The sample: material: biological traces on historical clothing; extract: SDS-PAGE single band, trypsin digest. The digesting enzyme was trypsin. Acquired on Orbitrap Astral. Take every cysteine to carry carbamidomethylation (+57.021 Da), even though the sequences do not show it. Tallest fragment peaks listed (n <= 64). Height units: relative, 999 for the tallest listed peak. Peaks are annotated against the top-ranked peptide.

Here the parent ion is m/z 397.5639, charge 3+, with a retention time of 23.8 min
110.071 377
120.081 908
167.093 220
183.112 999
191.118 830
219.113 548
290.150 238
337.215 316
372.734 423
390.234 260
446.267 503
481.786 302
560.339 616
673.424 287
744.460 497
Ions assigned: {"390.234": "y3 +KDK", "560.339": "y5 +GL", "673.424": "y6 +L", "337.215": "y6++", "744.460": "y7 +A", "372.734": "y7++", "446.267": "y8++ +F", "481.786": "y9++ +A", "191.118": "AF-CO internal", "219.113": "AF internal", "290.150": "AFA internal", "120.081": "imm F"}
Proposed sequence: EVAFALGLKDK, probability 0.99
Chemical formula: C55H91N13O16; Intensity explained: 78%; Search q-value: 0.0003; Residues whose order the peaks leave open: E1-V2, G7-L8, K9-K11